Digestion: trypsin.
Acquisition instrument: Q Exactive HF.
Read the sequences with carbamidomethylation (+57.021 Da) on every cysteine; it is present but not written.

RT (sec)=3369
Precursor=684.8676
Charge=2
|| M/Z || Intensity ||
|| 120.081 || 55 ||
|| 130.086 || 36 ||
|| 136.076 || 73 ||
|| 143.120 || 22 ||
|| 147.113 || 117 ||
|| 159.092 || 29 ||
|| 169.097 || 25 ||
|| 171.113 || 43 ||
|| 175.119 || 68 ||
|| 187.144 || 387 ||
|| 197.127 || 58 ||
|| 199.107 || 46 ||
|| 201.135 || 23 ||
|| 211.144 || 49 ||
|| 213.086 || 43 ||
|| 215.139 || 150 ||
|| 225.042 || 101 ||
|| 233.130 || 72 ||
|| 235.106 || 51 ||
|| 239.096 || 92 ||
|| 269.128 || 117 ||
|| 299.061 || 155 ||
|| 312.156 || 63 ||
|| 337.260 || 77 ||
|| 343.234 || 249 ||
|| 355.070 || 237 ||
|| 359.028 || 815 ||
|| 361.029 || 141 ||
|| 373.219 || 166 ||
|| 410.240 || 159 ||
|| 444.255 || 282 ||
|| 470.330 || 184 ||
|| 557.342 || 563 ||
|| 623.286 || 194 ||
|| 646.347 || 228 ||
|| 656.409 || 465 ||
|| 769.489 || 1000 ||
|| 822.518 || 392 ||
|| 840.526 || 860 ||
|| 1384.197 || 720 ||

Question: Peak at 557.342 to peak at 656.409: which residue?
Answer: Observed difference: 99.067. Matching residue: valine (V). Residue mass: 99.068.

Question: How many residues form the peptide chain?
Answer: Residue count: 14.

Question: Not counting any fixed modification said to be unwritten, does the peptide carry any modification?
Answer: No reportable modification.

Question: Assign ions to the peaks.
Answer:
175.12: y1 +R
373.22: y3 +PT
444.26: y4 +A
557.34: y5 +L
656.41: y6 +V
769.49: y7 +L
840.53: y8 +A
822.52: y8-H2O
169.10: int. AP
171.11: int. PT-CO
199.11: int. PT

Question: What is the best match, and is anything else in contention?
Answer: AGDGPMALVLAPTR (secure, 99%)

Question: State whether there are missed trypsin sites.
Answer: Missed cleavages: none.

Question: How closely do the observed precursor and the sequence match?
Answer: m/z calculated: 684.8688. Resulting error: -1.8 ppm.

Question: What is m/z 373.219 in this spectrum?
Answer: The m/z 373.219 peak is y3, meaning the last 3 residues (PTR), charge 1+.

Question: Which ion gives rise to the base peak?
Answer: What appears at m/z 769.489 is y7, namely the last 7 residues (LVLAPTR), charge 1+.